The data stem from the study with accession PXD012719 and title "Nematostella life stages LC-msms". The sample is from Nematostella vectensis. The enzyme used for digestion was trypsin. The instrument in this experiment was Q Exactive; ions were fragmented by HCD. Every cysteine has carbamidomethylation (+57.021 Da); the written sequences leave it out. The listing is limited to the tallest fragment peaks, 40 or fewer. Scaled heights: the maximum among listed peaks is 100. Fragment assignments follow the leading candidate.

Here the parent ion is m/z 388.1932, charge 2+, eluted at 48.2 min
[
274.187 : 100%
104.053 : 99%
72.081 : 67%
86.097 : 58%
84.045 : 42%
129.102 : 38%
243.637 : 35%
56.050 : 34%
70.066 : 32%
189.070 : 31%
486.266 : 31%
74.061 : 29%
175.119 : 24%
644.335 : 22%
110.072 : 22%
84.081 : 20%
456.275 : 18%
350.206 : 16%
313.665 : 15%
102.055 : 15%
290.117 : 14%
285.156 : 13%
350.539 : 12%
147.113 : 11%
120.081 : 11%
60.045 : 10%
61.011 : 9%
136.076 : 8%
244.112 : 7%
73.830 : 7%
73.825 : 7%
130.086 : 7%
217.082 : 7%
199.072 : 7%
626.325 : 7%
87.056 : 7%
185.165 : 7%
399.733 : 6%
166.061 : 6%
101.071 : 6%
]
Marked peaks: 175.119: y(1); 274.187: y(2); 486.266: y(4); 243.637: y(4)++; 644.335: y(6); 189.070: b(2); 290.117: b(3); 285.156: y(5)-H2O++; 626.325: y(6)-H2O; 313.665: y(6)-H2O++; 70.066: imm(P); 72.081: imm(V); 74.061: imm(T); 104.053: imm(M)
Potential peptides:
1. MGTPDVR - 0.95
Molecular formula: C31H54N10O11S
Calculated monoisotopic mass: 774.3694 Da
Precursor mass error: +3.1 ppm
Matched intensity: 57%
Bonds covered: 5 of 6
From protein: Large ribosomal subunit protein eL31 (NEMVEDRAFT_v1g235042, A7S786)
Position in protein: 54-60
Protein's organism: Nematostella vectensis
Measured neutral mass: 774.372 Da
Cleavage: one end was not made by the enzyme